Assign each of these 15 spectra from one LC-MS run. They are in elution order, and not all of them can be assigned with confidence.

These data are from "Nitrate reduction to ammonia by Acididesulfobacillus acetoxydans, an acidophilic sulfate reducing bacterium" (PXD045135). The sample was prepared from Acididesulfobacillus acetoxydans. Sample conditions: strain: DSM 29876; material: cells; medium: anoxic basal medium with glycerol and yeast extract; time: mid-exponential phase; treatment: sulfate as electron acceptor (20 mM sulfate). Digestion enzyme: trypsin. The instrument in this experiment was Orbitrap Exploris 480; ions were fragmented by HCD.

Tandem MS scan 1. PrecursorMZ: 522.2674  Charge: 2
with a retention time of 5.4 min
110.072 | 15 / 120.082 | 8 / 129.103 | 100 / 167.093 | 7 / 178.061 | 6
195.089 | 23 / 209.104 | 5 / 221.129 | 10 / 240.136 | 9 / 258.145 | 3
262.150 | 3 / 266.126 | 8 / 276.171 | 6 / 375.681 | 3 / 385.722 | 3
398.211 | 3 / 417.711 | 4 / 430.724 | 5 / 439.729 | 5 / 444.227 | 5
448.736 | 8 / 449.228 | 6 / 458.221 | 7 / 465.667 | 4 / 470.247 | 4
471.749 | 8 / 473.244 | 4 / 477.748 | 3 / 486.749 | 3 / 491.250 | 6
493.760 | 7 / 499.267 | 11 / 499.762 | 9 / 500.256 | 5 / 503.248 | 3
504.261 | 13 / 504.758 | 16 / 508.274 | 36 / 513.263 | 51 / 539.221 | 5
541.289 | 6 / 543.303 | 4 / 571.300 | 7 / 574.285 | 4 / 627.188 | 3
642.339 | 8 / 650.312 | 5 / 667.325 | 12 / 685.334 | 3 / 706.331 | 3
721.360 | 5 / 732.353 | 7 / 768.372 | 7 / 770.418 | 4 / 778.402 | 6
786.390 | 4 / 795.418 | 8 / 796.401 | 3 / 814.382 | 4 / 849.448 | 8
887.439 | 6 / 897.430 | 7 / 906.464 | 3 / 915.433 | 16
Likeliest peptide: unidentified

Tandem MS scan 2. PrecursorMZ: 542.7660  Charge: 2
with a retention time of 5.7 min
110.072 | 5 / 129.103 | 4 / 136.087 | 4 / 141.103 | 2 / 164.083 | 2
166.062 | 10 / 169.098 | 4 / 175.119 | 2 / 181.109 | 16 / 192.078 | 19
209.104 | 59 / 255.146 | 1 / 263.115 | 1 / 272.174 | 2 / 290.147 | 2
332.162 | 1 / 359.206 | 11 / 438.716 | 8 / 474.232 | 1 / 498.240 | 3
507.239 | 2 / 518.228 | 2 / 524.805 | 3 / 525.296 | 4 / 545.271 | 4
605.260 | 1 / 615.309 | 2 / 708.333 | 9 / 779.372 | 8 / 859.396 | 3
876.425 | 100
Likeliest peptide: AHPAYADSPR, 0.99
Precursor mass error: +7.1 ppm
Residues whose order the peaks leave open: A1-H2
Matched peaks: 110.07 Imm-H; 141.10 int. PA-CO; 169.10 int. PA; 175.12 y1; 181.11 a2; 209.10 b2; 255.15 y2-NH3; 272.17 y2; 332.16 int. PAY; 359.21 y3; 438.72 y8^2+; 474.23 y4; 498.24 y9-H2O^2+; 518.23 int. PAYAD; 545.27 y5; 605.26 int. PAYADS; 708.33 y6; 779.37 y7; 859.40 y8-NH3; 876.43 y8

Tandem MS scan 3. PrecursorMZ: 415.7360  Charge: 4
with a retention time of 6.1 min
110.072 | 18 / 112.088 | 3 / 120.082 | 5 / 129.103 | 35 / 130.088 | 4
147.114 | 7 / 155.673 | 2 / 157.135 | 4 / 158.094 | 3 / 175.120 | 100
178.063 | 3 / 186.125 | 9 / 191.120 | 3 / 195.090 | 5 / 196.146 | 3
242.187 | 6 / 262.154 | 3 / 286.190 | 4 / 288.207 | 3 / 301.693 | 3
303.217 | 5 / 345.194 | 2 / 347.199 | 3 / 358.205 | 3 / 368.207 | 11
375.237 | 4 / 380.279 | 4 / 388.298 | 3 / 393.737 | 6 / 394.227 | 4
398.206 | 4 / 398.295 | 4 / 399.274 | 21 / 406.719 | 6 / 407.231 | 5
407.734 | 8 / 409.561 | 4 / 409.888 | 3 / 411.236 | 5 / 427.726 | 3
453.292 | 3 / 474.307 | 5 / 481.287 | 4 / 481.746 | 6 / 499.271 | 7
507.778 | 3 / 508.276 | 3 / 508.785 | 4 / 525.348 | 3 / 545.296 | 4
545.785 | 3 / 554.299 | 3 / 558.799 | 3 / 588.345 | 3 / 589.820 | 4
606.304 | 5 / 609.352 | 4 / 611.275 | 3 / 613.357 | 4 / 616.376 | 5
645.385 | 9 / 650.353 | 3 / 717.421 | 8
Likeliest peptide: unknown

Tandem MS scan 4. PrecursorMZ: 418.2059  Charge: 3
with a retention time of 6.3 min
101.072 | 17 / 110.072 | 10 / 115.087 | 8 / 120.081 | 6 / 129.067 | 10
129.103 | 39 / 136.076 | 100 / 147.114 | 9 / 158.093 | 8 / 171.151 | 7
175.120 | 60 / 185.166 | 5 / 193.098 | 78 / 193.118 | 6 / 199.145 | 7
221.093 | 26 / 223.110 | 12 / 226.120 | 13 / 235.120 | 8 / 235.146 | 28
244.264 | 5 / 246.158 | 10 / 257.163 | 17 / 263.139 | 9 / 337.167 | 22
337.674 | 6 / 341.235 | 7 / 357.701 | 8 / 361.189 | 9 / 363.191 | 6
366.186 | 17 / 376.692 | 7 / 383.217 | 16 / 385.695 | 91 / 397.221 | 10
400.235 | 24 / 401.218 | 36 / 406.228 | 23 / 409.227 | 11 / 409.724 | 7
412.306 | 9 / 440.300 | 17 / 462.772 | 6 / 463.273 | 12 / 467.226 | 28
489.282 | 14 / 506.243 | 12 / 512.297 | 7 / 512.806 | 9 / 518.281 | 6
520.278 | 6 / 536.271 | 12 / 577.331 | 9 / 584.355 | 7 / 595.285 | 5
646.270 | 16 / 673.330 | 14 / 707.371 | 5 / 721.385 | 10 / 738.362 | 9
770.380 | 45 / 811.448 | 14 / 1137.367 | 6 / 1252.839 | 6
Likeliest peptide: GYVYPHH[Oxidation]HAR, 0.60 / GYVYPH[Oxidation]HHAR, 0.15
Matched peaks (best match): 110.07 Imm-H; 136.08 Imm-Y; 158.09 y1-NH3; 175.12 y1; 193.10 a2; 221.09 b2; 235.12 int. PH; 235.15 int. YV-CO; 246.16 y2; 263.14 int. YV; 337.17 y5^2+; 366.19 y3-NH3; 383.22 y3; 385.70 y6^2+; 467.23 y7^2+; 536.27 y4; 673.33 y5; 770.38 y6

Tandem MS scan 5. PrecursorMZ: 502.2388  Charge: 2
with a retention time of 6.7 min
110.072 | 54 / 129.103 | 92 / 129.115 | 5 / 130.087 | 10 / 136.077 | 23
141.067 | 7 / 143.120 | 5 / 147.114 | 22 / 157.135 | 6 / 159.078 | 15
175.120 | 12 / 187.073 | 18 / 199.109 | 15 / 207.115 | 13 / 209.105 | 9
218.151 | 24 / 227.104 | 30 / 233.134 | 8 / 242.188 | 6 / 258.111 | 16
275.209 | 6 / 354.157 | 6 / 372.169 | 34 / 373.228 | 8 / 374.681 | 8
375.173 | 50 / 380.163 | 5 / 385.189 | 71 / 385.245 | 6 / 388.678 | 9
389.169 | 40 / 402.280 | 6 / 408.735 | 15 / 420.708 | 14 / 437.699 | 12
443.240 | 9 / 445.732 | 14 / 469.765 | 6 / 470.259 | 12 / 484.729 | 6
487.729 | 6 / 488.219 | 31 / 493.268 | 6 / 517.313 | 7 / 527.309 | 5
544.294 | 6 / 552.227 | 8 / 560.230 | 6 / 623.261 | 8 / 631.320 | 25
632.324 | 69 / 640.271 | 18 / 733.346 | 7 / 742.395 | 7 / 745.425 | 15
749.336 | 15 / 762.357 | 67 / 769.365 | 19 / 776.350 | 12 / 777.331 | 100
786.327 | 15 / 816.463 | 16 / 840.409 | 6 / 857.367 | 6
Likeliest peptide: YAHMGPEAK, 0.99
Precursor mass error: +3.7 ppm
Residues whose order the peaks leave open: M4-G5, P6-E7
Matched peaks: 110.07 Imm-H; 129.10 y1-H2O; 130.09 y1-NH3; 136.08 Imm-Y; 147.11 y1; 207.12 a2; 218.15 y2; 354.16 b3-H2O; 372.17 b3; 385.19 y7^2+; 420.71 y8^2+; 560.23 b5; 769.37 y7; 786.33 b7; 840.41 y8; 857.37 b8

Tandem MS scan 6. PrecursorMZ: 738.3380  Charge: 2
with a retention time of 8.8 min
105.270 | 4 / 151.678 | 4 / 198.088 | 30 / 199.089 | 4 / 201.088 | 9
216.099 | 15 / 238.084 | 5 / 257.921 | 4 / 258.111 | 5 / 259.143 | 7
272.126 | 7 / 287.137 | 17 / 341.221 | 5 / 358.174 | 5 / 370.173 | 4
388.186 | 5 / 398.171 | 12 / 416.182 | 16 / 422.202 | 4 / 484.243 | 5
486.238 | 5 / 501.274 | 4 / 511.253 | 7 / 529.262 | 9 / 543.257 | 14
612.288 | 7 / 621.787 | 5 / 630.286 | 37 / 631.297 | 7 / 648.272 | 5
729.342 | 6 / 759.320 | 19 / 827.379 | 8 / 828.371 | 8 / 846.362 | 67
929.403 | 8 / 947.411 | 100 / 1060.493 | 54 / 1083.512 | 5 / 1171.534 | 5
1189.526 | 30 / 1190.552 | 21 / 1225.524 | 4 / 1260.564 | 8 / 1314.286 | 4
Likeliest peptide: GSAAELTSESGQN[Ammonia-loss]GGK, 0.60 / GSAAELTSESGQ[Ammonia-loss]NGGK, 0.10
Matched peaks (best match): 198.09 b3-H2O; 199.09 b3-H2O M+1; 201.09 int. AE; 216.10 b3; 259.14 a4; 272.13 int. AAE; 287.14 b4; 358.17 y4; 388.19 a5; 398.17 b5-H2O; 416.18 b5; 486.24 y5; 511.25 b6-H2O; 529.26 b6; 543.26 y6; 612.29 b7-H2O; 621.79 y13-H2O^2+; 630.29 y7; 729.34 parent-H2O^2+; 759.32 y8; 828.37 b9-H2O; 846.36 y9; 929.40 y10-H2O; 947.41 y10; 1060.49 y11; 1171.53 y12-H2O; 1189.53 y12; 1260.56 y13

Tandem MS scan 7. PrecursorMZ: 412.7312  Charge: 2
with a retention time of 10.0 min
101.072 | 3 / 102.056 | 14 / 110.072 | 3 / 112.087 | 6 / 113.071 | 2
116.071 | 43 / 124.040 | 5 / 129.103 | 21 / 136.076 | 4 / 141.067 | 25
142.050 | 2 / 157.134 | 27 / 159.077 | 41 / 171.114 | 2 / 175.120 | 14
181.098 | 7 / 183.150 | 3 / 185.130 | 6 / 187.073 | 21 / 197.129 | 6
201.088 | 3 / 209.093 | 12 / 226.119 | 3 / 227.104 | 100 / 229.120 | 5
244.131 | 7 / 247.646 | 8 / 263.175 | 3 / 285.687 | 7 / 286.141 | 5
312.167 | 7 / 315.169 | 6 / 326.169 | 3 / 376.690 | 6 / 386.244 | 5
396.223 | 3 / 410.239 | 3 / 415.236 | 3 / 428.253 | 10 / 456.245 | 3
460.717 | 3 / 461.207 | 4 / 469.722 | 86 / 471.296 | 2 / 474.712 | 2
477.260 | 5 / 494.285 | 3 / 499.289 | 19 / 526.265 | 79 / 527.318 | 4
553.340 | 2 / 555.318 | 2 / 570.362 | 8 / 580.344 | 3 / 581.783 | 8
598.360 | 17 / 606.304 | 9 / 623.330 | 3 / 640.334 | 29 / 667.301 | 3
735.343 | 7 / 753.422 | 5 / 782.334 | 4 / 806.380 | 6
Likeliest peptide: ALKDAVQ[Ammonia-loss]P, 0.75
Matched peaks: 116.07 y1; 157.13 a2; 185.13 b2; 209.09 y2-H2O; 227.10 y2; 286.14 int. DAV; 315.17 int. KDA; 410.24 b4-H2O; 428.25 b4; 471.30 a5; 499.29 b5; 570.36 a6; 580.34 b6-H2O; 598.36 b6; 640.33 y6; 753.42 y7

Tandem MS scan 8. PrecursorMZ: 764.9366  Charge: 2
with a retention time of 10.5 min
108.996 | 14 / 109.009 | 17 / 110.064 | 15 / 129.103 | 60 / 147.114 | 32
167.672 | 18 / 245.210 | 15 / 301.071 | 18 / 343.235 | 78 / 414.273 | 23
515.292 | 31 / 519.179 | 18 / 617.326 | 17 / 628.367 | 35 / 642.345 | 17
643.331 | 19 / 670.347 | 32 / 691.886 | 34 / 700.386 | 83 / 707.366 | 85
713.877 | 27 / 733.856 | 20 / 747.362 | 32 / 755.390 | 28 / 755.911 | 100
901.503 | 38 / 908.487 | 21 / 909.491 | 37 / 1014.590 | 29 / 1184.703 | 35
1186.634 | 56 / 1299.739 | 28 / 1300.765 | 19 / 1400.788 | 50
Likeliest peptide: KTN[Deamidated]GLLTEEKAPVK, 0.98
Precursor mass error: +5.1 ppm
Residues whose order the peaks leave open: G4-L5, T7-K10
Matched peaks: 129.10 y1-H2O; 147.11 y1; 343.24 y3; 414.27 y4; 515.29 b5; 628.37 b6; 642.35 b12^2+; 691.89 b13^2+; 901.50 y8; 1014.59 y9; 1184.70 y11; 1186.63 b11; 1299.74 y12; 1400.79 y13

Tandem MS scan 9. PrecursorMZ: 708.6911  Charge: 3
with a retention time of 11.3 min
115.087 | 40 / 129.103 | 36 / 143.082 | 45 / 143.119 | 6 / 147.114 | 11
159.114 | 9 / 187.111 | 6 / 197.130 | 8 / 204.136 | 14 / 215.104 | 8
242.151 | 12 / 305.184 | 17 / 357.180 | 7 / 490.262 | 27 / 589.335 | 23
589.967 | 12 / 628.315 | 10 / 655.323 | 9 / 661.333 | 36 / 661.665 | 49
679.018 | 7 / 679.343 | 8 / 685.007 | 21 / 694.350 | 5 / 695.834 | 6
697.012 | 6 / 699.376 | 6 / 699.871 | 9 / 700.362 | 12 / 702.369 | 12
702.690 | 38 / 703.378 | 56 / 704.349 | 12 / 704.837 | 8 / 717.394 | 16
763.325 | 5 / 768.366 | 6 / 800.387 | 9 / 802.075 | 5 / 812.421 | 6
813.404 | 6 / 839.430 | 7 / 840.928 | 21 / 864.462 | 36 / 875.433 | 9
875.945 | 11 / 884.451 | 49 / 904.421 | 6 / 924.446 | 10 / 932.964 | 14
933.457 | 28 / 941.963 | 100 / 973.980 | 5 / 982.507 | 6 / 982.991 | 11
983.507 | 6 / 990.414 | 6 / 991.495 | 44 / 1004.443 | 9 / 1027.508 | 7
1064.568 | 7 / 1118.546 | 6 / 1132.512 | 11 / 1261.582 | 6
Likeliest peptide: AAVDSGW[Dioxidation]REQKFQVGQTGK, 0.85
Precursor mass error: +5.6 ppm
Residues whose order the peaks leave open: R8-E9, G15-Q16
Matched peaks: 115.09 a2; 129.10 y1-H2O; 143.08 b2; 147.11 y1; 187.11 y2-NH3; 204.14 y2; 215.10 int. VD; 242.15 b3; 305.18 y3; 357.18 b4; 490.26 y5; 589.34 y6; 661.33 y17^3+; 661.67 y17^3+ M+1; 695.83 b12-NH3^2+; 699.38 y7-H2O; 700.36 y7-NH3; 702.69 parent-H2O^3+; 703.38 y12^2+; 717.39 y7; 768.37 b13^2+; 812.42 y13^2+; 840.93 y14^2+; 864.46 y8; 884.45 y15^2+; 932.96 y16-H2O^2+; 933.46 y16-NH3^2+; 941.96 y16^2+; 982.99 y17-NH3^2+; 991.50 y17^2+; 1004.44 b9; 1132.51 b10

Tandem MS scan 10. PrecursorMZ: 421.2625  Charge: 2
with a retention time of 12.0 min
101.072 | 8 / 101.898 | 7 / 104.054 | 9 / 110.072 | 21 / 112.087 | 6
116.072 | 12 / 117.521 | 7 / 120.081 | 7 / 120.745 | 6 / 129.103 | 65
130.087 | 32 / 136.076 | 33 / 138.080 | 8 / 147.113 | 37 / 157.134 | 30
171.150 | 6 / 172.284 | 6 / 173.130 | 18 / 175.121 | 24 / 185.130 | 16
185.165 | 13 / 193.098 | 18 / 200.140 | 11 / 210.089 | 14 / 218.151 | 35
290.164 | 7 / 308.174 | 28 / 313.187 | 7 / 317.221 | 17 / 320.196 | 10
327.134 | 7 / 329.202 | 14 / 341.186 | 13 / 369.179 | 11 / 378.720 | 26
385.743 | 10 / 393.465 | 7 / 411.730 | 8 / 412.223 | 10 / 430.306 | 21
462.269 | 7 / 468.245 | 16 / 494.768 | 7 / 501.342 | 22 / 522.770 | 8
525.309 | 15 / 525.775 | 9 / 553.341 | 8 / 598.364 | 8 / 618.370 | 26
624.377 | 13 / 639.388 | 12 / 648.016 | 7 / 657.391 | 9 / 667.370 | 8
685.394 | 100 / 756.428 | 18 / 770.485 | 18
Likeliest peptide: ALSS[Dehydrated]AIVAK, 0.50 / ALS[Dehydrated]SAIVAK, 0.40
Matched peaks (best match): 129.10 y1-H2O; 130.09 y1-NH3; 147.11 y1; 157.13 a2; 185.13 b2; 200.14 y2-H2O; 218.15 y2; 313.19 a4; 317.22 y3; 320.20 y7-H2O^2+; 329.20 y7^2+; 341.19 b4; 385.74 y8^2+; 412.22 b5; 430.31 y4; 501.34 y5; 525.31 b6; 553.34 y6-NH3; 624.38 b7; 639.39 y7-H2O; 657.39 y7; 770.49 y8

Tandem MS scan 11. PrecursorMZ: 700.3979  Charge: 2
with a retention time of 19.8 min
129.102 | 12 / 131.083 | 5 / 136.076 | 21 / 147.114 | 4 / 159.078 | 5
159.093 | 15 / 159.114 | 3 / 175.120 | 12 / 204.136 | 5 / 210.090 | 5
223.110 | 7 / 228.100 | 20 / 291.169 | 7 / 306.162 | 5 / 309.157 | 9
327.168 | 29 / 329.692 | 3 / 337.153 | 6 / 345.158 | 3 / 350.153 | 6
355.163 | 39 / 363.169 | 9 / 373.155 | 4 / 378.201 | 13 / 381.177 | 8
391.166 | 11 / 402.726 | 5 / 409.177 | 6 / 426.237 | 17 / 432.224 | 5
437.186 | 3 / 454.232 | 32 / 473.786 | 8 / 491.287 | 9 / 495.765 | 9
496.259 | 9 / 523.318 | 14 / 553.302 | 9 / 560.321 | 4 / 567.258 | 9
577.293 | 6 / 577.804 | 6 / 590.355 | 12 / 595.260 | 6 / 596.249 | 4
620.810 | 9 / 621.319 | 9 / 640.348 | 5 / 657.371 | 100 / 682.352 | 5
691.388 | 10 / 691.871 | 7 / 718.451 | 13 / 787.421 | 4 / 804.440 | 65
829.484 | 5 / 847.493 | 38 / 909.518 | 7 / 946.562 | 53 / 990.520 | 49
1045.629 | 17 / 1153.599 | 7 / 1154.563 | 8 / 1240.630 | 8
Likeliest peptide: [Glu->pyro-Glu]-EGSVVVEKVLSSGK, 0.75
Matched peaks: 129.10 y1-H2O; 147.11 y1; 204.14 y2; 228.10 a3; 291.17 y3; 327.17 a4; 337.15 b4-H2O; 355.16 b4; 378.20 y4; 426.24 a5; 454.23 b5; 473.79 y9^2+; 491.29 y5; 523.32 y10^2+; 553.30 b6; 590.36 y6; 682.35 b7; 691.39 parent-H2O^2+; 718.45 y7; 829.48 y8-H2O; 847.49 y8; 909.52 b9; 946.56 y9; 1045.63 y10

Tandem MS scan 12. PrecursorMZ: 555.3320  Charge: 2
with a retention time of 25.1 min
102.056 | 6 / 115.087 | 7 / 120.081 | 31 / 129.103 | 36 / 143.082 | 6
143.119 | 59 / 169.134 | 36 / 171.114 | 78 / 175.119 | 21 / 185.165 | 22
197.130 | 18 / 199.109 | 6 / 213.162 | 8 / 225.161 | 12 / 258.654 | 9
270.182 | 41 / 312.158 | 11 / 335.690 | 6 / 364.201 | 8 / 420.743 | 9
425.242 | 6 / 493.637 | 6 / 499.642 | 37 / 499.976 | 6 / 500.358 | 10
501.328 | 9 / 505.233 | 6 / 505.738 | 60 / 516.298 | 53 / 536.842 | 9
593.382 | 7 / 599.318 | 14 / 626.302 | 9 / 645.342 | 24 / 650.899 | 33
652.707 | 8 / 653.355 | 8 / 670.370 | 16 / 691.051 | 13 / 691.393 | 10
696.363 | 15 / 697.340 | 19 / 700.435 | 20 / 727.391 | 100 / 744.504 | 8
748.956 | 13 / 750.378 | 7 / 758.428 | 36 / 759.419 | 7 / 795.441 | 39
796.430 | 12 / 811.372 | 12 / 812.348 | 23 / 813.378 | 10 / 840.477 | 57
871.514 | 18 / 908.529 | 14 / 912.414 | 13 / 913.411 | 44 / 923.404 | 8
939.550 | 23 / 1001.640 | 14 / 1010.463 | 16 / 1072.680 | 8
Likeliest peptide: AVVLGAT[Dehydrated]PFPR, 0.90
Precursor mass error: +9.1 ppm
Residues whose order the peaks leave open: A1-V2, A6-T7, P8-P10
Matched peaks: 120.08 Imm-F; 143.12 a2; 171.11 b2; 175.12 y1; 270.18 b3; 335.69 y6^2+; 364.20 y7^2+; 420.74 y8^2+; 516.30 y4; 670.37 y6; 727.39 y7; 840.48 y8; 939.55 y9

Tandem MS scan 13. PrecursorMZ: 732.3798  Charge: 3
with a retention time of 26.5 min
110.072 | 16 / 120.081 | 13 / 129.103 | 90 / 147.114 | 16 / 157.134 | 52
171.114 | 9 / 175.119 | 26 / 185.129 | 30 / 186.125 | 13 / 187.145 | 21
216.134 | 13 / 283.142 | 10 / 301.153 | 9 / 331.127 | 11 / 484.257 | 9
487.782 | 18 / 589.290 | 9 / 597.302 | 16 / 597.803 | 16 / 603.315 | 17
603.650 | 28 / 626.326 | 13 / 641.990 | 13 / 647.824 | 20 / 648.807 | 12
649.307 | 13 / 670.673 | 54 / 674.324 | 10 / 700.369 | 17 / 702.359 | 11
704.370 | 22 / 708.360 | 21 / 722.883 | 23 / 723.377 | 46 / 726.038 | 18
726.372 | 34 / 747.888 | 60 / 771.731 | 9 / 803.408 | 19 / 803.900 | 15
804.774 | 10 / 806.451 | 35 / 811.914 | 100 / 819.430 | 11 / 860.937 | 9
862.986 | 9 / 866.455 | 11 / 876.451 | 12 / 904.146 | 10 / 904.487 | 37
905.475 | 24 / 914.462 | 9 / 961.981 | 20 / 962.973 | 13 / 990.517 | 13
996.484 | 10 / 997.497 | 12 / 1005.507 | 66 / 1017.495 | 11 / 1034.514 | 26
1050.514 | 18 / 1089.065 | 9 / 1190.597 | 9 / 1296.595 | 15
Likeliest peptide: ALSDGKQSLTPENFRLMMR at M+1, 0.99
Residues whose order the peaks leave open: A1-L2, D4-K6, P11-E12, N13-M18
Matched peaks: 120.08 Imm-F; 157.13 a2; 175.12 y1; 185.13 b2; 301.15 int. DGK; 484.26 y7^2+; 597.30 y9^2+; 597.80 y9^2+ M+1; 647.82 y10^2+; 670.67 y17^3+; 700.37 b7; 704.37 y11^2+; 726.04 parent-H2O^3+; 726.37 parent-NH3^3+; 747.89 y12^2+; 803.41 y13-NH3^2+; 811.91 y13^2+; 961.98 y16^2+; 996.48 y17-H2O^2+; 1005.51 y17^2+

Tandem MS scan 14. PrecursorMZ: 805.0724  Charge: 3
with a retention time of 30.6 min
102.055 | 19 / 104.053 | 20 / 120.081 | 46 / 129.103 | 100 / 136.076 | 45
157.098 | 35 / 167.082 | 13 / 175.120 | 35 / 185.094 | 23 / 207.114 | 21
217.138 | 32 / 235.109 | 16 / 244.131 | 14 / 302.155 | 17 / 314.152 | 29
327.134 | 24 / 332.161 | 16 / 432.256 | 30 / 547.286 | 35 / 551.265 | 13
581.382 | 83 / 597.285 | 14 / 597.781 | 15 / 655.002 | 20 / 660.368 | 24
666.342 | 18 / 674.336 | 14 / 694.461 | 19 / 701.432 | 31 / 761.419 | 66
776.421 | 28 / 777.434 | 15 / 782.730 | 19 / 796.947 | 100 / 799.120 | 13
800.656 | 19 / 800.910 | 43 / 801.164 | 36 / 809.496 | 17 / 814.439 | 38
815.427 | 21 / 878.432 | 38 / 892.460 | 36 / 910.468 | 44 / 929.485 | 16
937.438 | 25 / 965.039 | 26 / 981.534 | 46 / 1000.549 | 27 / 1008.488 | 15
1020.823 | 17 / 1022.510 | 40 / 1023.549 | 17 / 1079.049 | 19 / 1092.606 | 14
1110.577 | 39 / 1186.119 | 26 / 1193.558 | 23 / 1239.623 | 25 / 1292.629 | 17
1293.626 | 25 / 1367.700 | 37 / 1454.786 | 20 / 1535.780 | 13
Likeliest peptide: GYRPLYAGDEAVLEPVMAAM[Oxidation]SR at M+1, 0.50
Matched peaks: 102.06 Imm-E; 104.05 Imm-M; 136.08 Imm-Y; 175.12 y1; 551.27 y5; 597.29 b11^2+; 878.43 y8; 1193.56 b11; 1292.63 b12; 1293.63 b12 M+1

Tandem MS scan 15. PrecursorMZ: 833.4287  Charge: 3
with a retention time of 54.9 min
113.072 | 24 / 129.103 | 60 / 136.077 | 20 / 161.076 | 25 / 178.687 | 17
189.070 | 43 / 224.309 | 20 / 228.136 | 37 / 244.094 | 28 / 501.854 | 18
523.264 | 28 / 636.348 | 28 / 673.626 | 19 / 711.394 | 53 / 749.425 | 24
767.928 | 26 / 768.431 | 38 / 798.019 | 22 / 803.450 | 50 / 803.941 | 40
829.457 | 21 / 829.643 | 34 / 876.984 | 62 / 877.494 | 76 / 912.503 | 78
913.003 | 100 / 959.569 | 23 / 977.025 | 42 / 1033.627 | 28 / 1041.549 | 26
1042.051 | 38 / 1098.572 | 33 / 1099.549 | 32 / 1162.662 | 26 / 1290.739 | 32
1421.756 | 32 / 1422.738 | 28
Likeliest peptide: GMLNEEAFALMQEGVKILNFSR at M+1, 0.99
Residues whose order the peaks leave open: G1-M2, G14-K16, N19-R22
Matched peaks: 161.08 a2; 189.07 b2; 228.14 int. LN; 244.09 int. NE; 523.26 y4; 636.35 y5; 711.39 y12^2+; 749.43 y6; 767.93 y13^2+; 768.43 y13^2+ M+1; 803.45 y14^2+; 876.98 y15^2+; 912.50 y16^2+; 913.00 y16^2+ M+1; 959.57 y8-NH3; 977.03 y17^2+; 1033.63 y9; 1041.55 y18^2+; 1042.05 y18^2+ M+1; 1098.57 y19^2+; 1162.66 y10; 1290.74 y11; 1421.76 y12